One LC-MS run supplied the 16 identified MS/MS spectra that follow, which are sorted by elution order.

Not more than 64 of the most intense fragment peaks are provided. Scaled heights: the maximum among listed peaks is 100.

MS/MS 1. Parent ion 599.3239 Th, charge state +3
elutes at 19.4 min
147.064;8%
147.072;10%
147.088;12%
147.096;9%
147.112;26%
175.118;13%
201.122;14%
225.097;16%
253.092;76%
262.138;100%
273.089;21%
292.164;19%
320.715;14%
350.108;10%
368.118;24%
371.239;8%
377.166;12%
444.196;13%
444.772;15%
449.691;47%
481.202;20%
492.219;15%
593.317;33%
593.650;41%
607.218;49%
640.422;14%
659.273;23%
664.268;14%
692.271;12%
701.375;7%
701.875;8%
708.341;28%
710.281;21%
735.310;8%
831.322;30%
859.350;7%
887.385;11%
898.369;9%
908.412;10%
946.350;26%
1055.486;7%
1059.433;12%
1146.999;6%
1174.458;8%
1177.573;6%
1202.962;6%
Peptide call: HTRPTDAEFTPLVRR 0.99
Molecular formula: C78H126N26O23 | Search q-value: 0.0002 | From protein: tRNA pseudouridine synthase A (truA, I7FGI9)
Peak labels: precursor-NH3+++ 593.650, b5 593.317, b6 708.341, y7++ 444.772, y5 640.422, y5++ 320.715, y1 175.118, b8 908.412, y12++ 13C 701.875, y6++ 371.239, y12++ 701.375, b9 1055.486

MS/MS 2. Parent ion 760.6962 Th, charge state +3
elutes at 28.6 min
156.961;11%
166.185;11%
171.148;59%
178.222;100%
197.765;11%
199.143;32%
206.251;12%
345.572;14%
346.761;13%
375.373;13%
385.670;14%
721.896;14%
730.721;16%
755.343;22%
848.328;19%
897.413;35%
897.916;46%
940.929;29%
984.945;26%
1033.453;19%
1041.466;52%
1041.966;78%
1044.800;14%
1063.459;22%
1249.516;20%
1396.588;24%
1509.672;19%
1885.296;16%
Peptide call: VVNSSGQVLFDASKEDNGEER 0.90
Molecular formula: C94H150N28O38 | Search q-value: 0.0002 | From protein: Penicillin-binding protein 1A (ponA1, A0R7G2)
Peak labels: y19++ 13C 1041.966, a2 171.148, y19++ 1041.466, y16++ 13C 897.916, y16++ 897.413, b2 199.143, y17++ 940.929, y12 1396.588, y9 1063.459, y13++ 755.343, y11 1249.516, y13 1509.672, y7 848.328

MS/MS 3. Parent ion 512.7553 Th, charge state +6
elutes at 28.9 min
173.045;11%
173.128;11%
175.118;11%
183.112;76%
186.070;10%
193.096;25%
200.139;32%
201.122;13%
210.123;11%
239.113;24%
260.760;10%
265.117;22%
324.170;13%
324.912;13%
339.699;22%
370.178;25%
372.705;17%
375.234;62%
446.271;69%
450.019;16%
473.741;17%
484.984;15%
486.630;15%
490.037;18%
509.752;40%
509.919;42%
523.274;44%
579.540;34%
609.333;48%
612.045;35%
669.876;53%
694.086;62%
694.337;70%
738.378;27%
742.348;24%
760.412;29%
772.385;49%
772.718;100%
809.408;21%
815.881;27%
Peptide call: QVAGYTHPTSGTIKFEGHDVHAEYASLR 0.90
Molecular formula: C136H203N39O43 | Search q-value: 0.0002
Peak labels: y21+++ 13C 772.718, int SL-H2O 183.112, y4 446.271, y3 375.234, y21+++ 772.385, y5 609.333, y9++ 523.274, precursor-NH3^6 509.919, precursor-H2O^6 509.752, a2 200.139, y14++ 815.881, y6 738.378, b7-H2O++ 370.178, y13++ 742.348, int TH 239.113, int YT 265.117, y7 809.408, y8++ 473.741, int SL 201.122, int SL-CO 173.128, y1 175.118, b2-H2O 210.123

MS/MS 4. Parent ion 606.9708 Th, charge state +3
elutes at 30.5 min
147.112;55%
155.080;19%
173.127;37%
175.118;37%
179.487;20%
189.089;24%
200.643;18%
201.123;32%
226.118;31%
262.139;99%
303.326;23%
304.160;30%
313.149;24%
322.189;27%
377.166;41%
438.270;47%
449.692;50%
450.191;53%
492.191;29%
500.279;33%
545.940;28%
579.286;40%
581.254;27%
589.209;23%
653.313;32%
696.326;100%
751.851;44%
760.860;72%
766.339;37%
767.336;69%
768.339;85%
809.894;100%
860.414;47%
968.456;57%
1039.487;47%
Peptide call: VTVQSPDREIDGAEFR 0.90
Molecular formula: C77H123N23O28 | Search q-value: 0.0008 | From protein: Pyruvate ferredoxin/flavodoxin oxidoreductase family protein (MSMEG_5100, A0R2G2)
Peak labels: y12++ 696.326, y14++ 809.894, y15++ 860.414, y13-NH3++ 751.851, y5 579.286, a2 173.127, y1 175.118, b2 201.123, y3++ 226.118, y2 322.189, int QSP 313.149

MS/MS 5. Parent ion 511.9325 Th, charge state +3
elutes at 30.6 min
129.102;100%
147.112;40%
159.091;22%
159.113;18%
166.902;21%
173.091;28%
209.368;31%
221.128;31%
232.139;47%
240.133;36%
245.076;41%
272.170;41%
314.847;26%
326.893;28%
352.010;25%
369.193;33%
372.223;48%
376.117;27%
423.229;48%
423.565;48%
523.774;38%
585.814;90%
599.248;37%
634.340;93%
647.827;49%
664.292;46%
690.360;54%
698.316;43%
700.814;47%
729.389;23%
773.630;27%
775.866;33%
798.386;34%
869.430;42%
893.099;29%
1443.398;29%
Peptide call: [Gln->pyro-Glu]-QKFTGGELSWNRK 0.90
Molecular formula: C69H104N20O20 | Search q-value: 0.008 | From protein: LGFP repeat protein (MSMEG_2739, A0QVY4)
Peak labels: y1-H2O 129.102, y5 690.360, y11++ 647.827, y1 147.112, y9++ 523.774, b2 240.133, b3-H2O 369.193, immonium W 159.091

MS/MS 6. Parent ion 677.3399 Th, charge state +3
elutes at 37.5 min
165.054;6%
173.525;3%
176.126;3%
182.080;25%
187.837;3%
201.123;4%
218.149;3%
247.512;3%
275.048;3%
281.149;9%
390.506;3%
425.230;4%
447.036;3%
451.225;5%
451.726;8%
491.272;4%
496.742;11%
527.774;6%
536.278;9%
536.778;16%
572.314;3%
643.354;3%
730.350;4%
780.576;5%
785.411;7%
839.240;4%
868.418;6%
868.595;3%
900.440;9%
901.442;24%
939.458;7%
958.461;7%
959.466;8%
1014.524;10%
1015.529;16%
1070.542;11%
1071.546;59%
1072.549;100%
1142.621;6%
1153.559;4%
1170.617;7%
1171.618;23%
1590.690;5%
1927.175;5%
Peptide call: ASLEKNPHDVASMFDAVAK 0.90
Molecular formula: C88H140N24O29S | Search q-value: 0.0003 | From protein: Demethylmenaquinone methyltransferase (menG, A0QRH1)
Peak labels: b9++ 496.742, y9 939.458, y8 868.418, y11 1153.559, y2-NH3 201.123, y2 218.149

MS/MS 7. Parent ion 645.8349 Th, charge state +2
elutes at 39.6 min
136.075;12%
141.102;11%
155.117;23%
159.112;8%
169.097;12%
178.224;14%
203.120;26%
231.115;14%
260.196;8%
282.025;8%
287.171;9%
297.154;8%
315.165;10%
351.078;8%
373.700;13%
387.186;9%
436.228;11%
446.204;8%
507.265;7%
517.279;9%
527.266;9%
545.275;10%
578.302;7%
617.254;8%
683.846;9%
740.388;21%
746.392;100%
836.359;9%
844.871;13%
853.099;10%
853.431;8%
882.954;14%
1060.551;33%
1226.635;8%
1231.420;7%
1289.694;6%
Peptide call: VMSGGLPAAAFGGR 0.90
Molecular formula: C56H91N17O16S | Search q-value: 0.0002 | From protein: Glutamate-1-semialdehyde 2,1-aminomutase (hemL, A0QR33)
Peak labels: y8 746.392, y12 1060.551, a2 203.120, b2 231.115, y8++ 373.700, int PA 169.097, y4 436.228, int PA-CO 141.102, b6 545.275, int SGGL 315.165, b6-H2O 527.266, a6 517.279, y6 578.302, y5 507.265

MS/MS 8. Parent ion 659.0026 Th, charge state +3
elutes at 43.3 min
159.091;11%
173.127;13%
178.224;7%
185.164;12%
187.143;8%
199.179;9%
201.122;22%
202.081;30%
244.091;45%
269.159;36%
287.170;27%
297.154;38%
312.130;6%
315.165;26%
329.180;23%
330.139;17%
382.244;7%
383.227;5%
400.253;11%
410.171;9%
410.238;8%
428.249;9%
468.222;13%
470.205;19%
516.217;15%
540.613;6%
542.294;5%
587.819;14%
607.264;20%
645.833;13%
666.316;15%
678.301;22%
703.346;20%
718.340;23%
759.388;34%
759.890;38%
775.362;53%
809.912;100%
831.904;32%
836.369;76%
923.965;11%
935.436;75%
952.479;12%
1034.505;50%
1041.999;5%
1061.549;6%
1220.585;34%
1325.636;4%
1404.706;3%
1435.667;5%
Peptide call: AGDITLDDLHRPETFFK 0.99
Molecular formula: C89H135N23O28 | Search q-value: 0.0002 | From protein: NADH ubiquinone oxidoreductase 20 kDa subunit (MSMEI_2206, I7G634)
Peak labels: y13++ 809.912, b3 244.091, y12++ 13C 759.890, y12++ 759.388, y9++ 587.819, y16++ 952.479, y15++ 923.965, y8 1061.549, y4 542.294

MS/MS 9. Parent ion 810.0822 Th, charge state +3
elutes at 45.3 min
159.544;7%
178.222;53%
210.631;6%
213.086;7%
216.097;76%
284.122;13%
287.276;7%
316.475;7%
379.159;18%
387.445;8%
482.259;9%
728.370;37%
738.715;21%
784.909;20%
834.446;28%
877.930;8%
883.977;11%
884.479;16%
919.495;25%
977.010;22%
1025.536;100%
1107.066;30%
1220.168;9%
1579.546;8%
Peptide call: SQYPDAVVLPGATSLPPASDMRR 0.90
Molecular formula: C105H170N30O34S | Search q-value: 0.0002 | From protein: Galactofuranosyltransferase GlfT2 (glfT2, A0R628)
Peak labels: y20++ 1025.536, b2 216.097, y14++ 728.370, y21++ 1107.066, y16++ 834.446, y18++ 919.495, y19++ 977.010, y15++ 784.909, b3 379.159, y17++ 13C 884.479, int PDA 284.122, y17++ 883.977, int PDAVV 482.259, int PD 213.086

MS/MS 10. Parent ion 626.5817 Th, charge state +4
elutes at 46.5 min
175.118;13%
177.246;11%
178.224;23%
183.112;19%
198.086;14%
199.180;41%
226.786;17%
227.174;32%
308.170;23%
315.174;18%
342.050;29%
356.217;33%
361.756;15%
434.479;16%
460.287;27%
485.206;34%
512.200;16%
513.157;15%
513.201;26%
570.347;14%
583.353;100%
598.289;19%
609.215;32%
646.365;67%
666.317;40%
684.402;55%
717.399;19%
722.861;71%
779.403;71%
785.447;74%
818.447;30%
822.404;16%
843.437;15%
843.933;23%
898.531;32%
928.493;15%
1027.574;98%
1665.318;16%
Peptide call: AVHVKDDGLHGSDLIQTAWTLAR 0.90
Molecular formula: C110H175N33O34 | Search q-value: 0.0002 | From protein: Electron transfer flavoprotein subunit beta (etfB, I7G6A9)
Peak labels: b15++ 779.403, b14++ 722.861, y5 646.365, b13++ 666.317, y7 818.447, y4 460.287, b16++ 13C 843.933, b3 308.170, y6 717.399, y5-NH3++ 315.174, b8 822.404, y8-H2O 928.493, b16++ 843.437, y1 175.118
Likely co-fragmented peptide: LLELTTPTPLR, 2+, precursor 627.38. Ions: b2 227.174, b3 356.217, b5 570.347, y5 583.353, y6 684.402, y7 785.447, y8 898.531, y9 1027.574

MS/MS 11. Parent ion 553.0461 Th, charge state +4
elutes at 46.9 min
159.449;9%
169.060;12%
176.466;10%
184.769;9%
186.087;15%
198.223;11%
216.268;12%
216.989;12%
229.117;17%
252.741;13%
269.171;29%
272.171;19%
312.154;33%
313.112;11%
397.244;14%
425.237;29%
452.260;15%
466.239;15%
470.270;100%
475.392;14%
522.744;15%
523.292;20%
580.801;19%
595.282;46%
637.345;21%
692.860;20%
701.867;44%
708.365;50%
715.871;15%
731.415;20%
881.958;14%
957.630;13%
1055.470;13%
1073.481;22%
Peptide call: HGISAEIVEIDGTGVLWRKE 0.90
Molecular formula: C98H157N27O31 | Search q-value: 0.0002
Peak labels: b7 708.365, b6 595.282, y12++ 701.867, y11+++ 425.237, y11++ 637.345, y9++ 523.292, y5 731.415, y12-H2O++ 692.860, y10++ 580.801, b5 466.239

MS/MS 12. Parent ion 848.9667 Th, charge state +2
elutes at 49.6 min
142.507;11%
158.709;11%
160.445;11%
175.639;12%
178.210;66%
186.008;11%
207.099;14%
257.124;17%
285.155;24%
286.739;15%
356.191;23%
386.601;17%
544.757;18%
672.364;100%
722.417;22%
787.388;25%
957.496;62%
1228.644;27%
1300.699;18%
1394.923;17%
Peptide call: VNAALATVGLDPTLGER 0.90
Molecular formula: C73H125N21O25 | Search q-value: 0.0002
Peak labels: y6 672.364, y9 957.496, y12 1228.644, y7 787.388, b3 285.155, b4 356.191, b8-H2O 722.417, int NAA 257.124

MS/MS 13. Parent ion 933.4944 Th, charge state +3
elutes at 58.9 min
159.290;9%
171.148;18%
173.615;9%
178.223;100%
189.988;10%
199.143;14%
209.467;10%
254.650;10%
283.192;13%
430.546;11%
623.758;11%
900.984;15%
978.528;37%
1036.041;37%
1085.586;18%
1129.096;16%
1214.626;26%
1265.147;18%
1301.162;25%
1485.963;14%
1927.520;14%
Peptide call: VVATGNSVDGVWQQLLQGYQRPQVR 0.90
Molecular formula: C123H196N38O37 | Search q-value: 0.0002 | From protein: Metallopeptidase, zinc binding (MSMEG_3000, A0QWN0)
Peak labels: y17++ 1036.041, y16++ 978.528, y21++ 1214.626, y18++ 1085.586, a2 171.148, y22++ 1265.147, y19++ 1129.096, b2 199.143

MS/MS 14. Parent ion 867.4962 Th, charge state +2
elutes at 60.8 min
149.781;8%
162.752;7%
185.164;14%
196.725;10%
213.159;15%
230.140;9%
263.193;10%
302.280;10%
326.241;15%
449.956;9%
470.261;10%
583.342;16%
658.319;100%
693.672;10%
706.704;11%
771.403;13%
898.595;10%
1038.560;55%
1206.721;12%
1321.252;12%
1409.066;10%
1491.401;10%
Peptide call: VILLDAAPAVLPPMGEK 0.90
Molecular formula: C80H136N18O22S | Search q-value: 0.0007 | From protein: NADH:ubiquinone reductase (non-electrogenic) (ndh, A0QYD6)
Peak labels: y6 658.319, y10 1038.560, b2 213.159, b3 326.241, a2 185.164, y7 771.403

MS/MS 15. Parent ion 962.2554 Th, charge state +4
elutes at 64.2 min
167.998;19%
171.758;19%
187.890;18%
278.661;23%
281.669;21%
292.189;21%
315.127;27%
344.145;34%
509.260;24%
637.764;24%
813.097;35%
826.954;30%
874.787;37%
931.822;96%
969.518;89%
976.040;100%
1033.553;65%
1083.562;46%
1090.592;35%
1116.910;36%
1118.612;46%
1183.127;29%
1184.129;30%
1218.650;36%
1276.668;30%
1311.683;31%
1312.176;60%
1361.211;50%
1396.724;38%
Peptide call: ALNEAVDEVIAVADAEGIDAGAVKGGTLEIARNPAQAAR 0.90
Molecular formula: C163H273N49O58 | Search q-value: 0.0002
Peak labels: y20++ 976.040, y21++ 1033.553, y27++ 13C 1312.176, y28++ 1361.211, y23++ 1118.612, y33+++ 1083.562, y29++ 1396.724, y27+++ 874.787, y25++ 1218.650, int VDE 344.145, y27++ 1311.683, y16++ 826.954, y24++ 1183.127, int NEA 315.127

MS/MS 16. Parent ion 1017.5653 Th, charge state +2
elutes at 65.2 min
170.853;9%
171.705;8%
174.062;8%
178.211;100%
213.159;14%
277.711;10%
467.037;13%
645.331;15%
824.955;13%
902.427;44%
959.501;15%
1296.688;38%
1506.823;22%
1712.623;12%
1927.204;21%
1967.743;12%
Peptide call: LVLDSPLPLAIGAEAAAEQR 0.90
Molecular formula: C90H152N24O29 | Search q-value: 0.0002
Peak labels: y9 902.427, y13 1296.688, y15 1506.823, y6 645.331, b2 213.159

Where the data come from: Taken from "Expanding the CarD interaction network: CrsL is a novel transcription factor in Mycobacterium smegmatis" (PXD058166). The sample material stems from Mycolicibacterium smegmatis. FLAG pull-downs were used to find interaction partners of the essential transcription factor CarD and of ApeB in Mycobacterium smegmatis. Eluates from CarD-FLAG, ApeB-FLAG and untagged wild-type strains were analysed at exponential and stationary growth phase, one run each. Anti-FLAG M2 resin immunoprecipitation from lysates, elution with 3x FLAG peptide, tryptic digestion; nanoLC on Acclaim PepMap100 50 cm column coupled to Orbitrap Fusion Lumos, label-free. Sample details: material: cells; genotype: wild type (untagged); time: stationary phase (24 h); medium: Middlebrook 7H9 with 0.2% glycerol and 0.05% Tween 80; extract: anti-FLAG immunoprecipitation eluate. The proteins were cleaved with trypsin. Note that the data were acquired on Orbitrap Fusion Lumos with HCD fragmentation.